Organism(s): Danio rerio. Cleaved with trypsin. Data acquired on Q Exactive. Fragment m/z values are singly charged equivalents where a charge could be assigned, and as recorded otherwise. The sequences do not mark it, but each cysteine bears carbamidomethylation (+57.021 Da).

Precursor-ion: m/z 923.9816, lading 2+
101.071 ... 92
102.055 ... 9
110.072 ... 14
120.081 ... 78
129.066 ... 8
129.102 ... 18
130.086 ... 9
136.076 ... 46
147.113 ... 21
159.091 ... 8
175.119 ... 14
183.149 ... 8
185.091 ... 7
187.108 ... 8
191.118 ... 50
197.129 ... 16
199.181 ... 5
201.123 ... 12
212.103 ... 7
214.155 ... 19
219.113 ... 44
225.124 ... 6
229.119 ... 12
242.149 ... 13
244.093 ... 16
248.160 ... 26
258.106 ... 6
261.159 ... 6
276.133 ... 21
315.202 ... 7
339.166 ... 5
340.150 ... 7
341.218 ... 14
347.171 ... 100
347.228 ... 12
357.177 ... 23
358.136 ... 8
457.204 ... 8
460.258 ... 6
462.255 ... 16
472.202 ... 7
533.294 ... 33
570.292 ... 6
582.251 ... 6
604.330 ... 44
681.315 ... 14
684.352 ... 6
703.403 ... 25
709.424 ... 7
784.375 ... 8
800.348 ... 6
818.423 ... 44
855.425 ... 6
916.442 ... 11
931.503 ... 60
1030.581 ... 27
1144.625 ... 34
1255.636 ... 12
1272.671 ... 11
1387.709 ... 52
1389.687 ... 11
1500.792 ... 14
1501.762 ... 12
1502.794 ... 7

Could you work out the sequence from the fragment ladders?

The precursor appears at m/z 923.9816 with charge 2+; its neutral mass is 1845.949 Da.

From a start of water plus a proton (19.018), the y ions read from the C-terminal end:
y1 147.113: +128.095 = K
y2 248.160: +101.047 = T
y3 347.228: +99.068 = V
y4 462.255: +115.027 = D
y5 533.294: +71.039 = A
y6 604.330: +71.036 = A
y7 703.403: +99.073 = V
y8 818.423: +115.020 = D
y9 931.503: +113.080 = L/I
y10 1030.581: +99.078 = V
y11 1144.625: +114.044 = N
y12 1272.671: +128.046 = Q
y13 1387.709: +115.038 = D
y14 1500.792: +113.083 = L/I
How far from the last y ion to MH+? 346.16 = a gap, left open

b ions read from the N-terminal end; the starting point is a proton (1.007):
b2 219.113: +218.106 = a gap consistent with A + F
b3 347.171: +128.058 = Q
b4 460.258: +113.087 = L/I
b? 916.442: +456.184 = a gap, left open

Sequence with mass gaps: {218.106}QLDQNVLDVAADVTK. Leu and Ile weigh the same, so both are written L.

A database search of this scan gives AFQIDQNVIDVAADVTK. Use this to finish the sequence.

218.106: AF, 218.106 by calculation
Peptide mass: 1845.947 Da (calculated).

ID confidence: confident, 99%
Annotated peaks: 101.071 = Q immonium; 120.081 = F immonium; 129.102 = y1-H2O; 130.086 = y1-NH3; 147.113 = y1; 191.118 = a2; 201.123 = VT internal; 214.155 = QI-CO internal; 219.113 = b2; 229.119 = ID internal; 242.149 = QI internal; 244.093 = DQ internal; 248.160 = y2; 258.106 = AAD internal; 276.133 = FQ internal; 347.171 = b3; 347.228 = y3; 357.177 = QID internal; 358.136 = DQN internal; 457.204 = DQNV internal; 460.258 = b4; 462.255 = y4; 533.294 = y5; 604.330 = y6; 703.403 = y7; 800.348 = b7-NH3; 818.423 = y8; 916.442 = b8; 931.503 = y9; 1030.581 = y10; 1144.625 = y11; 1255.636 = y12-NH3; 1272.671 = y12; 1387.709 = y13; 1500.792 = y14